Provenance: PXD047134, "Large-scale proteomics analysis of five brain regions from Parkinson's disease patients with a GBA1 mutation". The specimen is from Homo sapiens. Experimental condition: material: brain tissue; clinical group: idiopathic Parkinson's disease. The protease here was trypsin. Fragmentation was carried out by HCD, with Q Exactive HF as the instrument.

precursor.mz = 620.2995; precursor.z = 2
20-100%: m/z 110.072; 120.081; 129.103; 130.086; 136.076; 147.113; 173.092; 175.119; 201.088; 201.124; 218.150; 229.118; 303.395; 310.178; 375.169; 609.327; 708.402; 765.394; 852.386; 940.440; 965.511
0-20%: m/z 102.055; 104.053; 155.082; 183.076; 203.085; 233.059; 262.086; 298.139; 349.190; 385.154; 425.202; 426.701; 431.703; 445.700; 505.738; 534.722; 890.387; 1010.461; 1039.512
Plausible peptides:
  EAVCEVALDYK - 99%
Molecular formula: C54H86N12O19S
Backbone bonds with an ion: 7 of 10
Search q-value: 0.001
Protein: Spectrin beta chain, non-erythrocytic 1 (SPTBN1, Q01082)
Organism: Homo sapiens
Peak assignments: 147.11 -> y1 | 310.18 -> y2 | 425.20 -> y3 | 609.33 -> y5 | 708.40 -> y6 | 940.44 -> y8 | 1039.51 -> y9 | 201.09 -> b2 | 129.10 -> y1-H2O | 130.09 -> y1-NH3 | 183.08 -> b2-H2O | 385.15 -> b4-H2O | 102.06 -> a1 | 173.09 -> a2 | 136.08 -> imm. Y